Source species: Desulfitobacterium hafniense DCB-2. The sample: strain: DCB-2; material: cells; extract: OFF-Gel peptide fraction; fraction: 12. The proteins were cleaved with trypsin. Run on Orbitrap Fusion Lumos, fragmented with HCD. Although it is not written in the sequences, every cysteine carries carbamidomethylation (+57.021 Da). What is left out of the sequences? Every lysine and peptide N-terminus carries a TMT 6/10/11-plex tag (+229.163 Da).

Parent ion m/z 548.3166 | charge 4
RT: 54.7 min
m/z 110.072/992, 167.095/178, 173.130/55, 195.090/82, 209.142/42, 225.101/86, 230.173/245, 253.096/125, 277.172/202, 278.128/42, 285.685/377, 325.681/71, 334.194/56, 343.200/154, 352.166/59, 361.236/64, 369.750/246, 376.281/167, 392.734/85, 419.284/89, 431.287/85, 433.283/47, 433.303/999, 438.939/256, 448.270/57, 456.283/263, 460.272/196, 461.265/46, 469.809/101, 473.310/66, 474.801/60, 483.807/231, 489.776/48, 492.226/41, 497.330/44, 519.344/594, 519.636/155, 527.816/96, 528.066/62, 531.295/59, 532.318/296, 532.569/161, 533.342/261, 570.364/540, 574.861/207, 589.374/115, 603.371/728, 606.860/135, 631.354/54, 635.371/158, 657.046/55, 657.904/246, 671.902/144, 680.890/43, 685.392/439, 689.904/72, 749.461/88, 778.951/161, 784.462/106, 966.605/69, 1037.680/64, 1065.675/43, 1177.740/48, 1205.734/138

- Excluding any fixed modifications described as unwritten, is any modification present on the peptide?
  Yes. Modification(s): oxidation on M9.

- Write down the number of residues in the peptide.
  Length: 16 residues.

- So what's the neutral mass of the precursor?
  2189.237 Da, i.e. (m/z − 1.00728) × 4.

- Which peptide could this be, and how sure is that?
  SRPPVVTVM[Oxidation]GHVDHGK
Chance of being right: 99%
Close rivals: -

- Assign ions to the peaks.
  immonium H at 110.072, internal GH-CO at 167.095, internal GH at 195.090, internal DH-CO at 225.101, tag ion at 230.173, internal DH at 253.096, b(3)-NH3(2+) at 277.172, b(3)(2+) at 285.685, y(4)-H2O(2+) at 334.194, y(4)(2+) at 343.200, internal HVD at 352.166, y(1) at 376.281, y(5)(2+) at 392.734, b(6)(2+) at 433.283, y(2) at 433.303, b(2)-NH3 at 456.283, y(6)(2+) at 461.265, b(2) at 473.310, b(7)-H2O(2+) at 474.801, b(7)(2+) at 483.807, y(7)(2+) at 489.776, p-CH4SO(4+) at 532.318, p-CH4SO(4+) iso1 at 532.569, b(8)(2+) at 533.342, b(3) at 570.364, b(9)(2+) at 606.860, b(10)(2+) at 635.371, y(4) at 685.392, b(5)-NH3 at 749.461, y(5) at 784.462, b(7) at 966.605, a(8) at 1037.680, b(8) at 1065.675, b(10)-CH4SO at 1205.734

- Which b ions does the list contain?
  b2, b3, b6, b7, b8, b9 and b10.

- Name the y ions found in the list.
  y1, y2, y4, y5, y6 and y7.

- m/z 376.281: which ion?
  The peak at m/z 376.281 is assigned to y(1), which represents the last residue (K), charge 1+.

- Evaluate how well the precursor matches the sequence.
  The error is +10.4 ppm, given a calculated m/z of 548.3109.